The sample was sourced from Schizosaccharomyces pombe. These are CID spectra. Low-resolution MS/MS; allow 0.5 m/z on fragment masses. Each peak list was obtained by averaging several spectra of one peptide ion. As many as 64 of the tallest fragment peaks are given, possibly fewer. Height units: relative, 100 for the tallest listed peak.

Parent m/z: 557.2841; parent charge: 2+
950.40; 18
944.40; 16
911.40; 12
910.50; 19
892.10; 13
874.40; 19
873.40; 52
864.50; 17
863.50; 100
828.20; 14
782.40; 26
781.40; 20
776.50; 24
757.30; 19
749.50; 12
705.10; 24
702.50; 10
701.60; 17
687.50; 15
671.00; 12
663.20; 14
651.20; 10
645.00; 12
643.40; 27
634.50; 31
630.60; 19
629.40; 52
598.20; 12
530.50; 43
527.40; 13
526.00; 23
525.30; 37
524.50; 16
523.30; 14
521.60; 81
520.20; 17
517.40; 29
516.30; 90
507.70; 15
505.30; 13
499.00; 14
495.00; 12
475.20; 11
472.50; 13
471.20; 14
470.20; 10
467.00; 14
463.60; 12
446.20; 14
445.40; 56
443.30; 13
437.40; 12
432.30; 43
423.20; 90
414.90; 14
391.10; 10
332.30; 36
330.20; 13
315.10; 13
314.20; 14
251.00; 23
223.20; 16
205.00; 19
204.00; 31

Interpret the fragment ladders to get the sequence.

A neutral mass of 1112.554 Da follows from the precursor at m/z 557.2841 with charge 2+.

With water plus a proton (19.018) as the starting point, the y ladder from the C-terminus reads:
y2 204.00: +184.98 = possibly A + N, or G + K/Q (order not shown)
y3 332.30: +128.30 = K/Q
y4 445.40: +113.10 = L/I
y5 516.30: +70.90 = A
y6 629.40: +113.10 = L/I
y7 776.50: +147.10 = perhaps F, or M(+15.99)
y8 863.50: +87.00 = S
Subtracting the last y ion from MH+: 250.06 = possibly C + F, or C + M(+15.99), or H + L/I, or S + Y (order not shown)

The b-ion series, read from the N-terminus, with a start of 1.007 (one proton):
b2 251.00: +249.99 = possibly C + F, or C + M(+15.99), or H + L/I, or S + Y (order not shown)
b? 598.20: +347.20 = a gap (residues unknown)
b? 782.40: +184.20 = possibly A + L/I, or P + S (order not shown)
b? 910.50: +128.10 = K/Q
Final b -> MH+ less water: 185.05 = possibly A + N, or G + K/Q (order not shown)

Together the steps give {249.99}S{147.10}LAL(K/Q){184.98}, with each open stretch written as its mass. L = Leu or Ile.

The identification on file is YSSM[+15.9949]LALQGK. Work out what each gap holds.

- YS: calculated 250.095, observed 249.99
- M[+15.9949]: calculated 147.035, observed 147.10
- GK: calculated 185.116, observed 184.98
Peptide mass: 1112.554 Da (calculated).

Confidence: secure
Annotated peaks:
y8	863.50
y5	516.30
y4	445.40
y6	629.40
y8 2+	432.30
y3	332.30
y2	204.00
y5 iso1	517.40
b7	782.40
y7	776.50
b2	251.00
b8	910.50
y6 iso1	630.60
y9 or b9-NH3	950.40
y8 iso1	864.50
a2	223.20
y3-H2O	314.20
y4 iso1	446.20
b5	598.20
b8 iso1	911.40